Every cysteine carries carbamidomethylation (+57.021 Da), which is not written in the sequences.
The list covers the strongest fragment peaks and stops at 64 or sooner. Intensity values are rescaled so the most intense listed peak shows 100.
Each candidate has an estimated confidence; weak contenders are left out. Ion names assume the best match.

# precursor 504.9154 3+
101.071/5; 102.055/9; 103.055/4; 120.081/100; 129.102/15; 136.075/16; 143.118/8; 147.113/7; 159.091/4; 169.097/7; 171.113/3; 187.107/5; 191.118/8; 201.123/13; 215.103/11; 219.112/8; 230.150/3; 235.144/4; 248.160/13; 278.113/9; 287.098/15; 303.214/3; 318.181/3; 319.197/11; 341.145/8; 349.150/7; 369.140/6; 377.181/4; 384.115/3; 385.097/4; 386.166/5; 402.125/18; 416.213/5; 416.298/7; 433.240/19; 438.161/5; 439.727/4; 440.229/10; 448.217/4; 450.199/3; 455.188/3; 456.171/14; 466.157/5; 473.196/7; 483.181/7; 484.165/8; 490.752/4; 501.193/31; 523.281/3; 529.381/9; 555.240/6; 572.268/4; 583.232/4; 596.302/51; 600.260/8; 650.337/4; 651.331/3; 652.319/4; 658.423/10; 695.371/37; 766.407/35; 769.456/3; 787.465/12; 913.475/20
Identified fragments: {"imm(F)": 120.081, "y5": 596.302, "y6": 695.371, "y7": 766.407, "b5": 501.193, "y8": 913.475, "y4": 433.240, "internal-DGND": 402.125, "imm(Y)": 136.075, "y1-H2O": 129.102, "internal-DGN": 287.098, "y2": 248.160, "y3": 319.197, "b2": 215.103, "internal-YN": 278.113, "internal-FA-CO": 191.118, "b5-NH3": 484.165, "internal-FA": 219.112, "internal-AV-CO": 143.118, "b6": 600.260, "internal-YNA": 349.150, "y1": 147.113, "a5": 473.196, "b5-H2O": 483.181, "b4-NH3": 369.140, "b4": 386.166, "a2": 187.107, "y4-NH3": 416.213, "b6-NH3": 583.232, "internal-VYN": 377.181, "a6": 572.268, "internal-AVYN": 448.217, "internal-VFA": 318.181, "internal-AV": 171.113, "y2-H2O": 230.150, "internal-YNAT": 450.199}
Ranked matches:
  VDGNDVFAVYNATK - 99%
Mods: none | Elemental formula: C67H101N17O23 | Calculated mass: 1511.7256 Da | Backbone bonds with an ion: 11 of 13 | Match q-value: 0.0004 | Protein match: 2-oxoisovalerate dehydrogenase subunit alpha, mitochondrial (BCKDHA, P12694) | Stretches of unproven order: V1-D2, G3-N4

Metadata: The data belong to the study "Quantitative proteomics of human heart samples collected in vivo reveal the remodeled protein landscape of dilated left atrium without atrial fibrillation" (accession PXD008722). Material from Homo sapiens was analysed. Sample details: material: right atrium biopsy; clinical group: mitral valve regurgitation; fraction: 3. enzyme=trypsin. Precursors were fragmented using HCD; instrument: Q Exactive.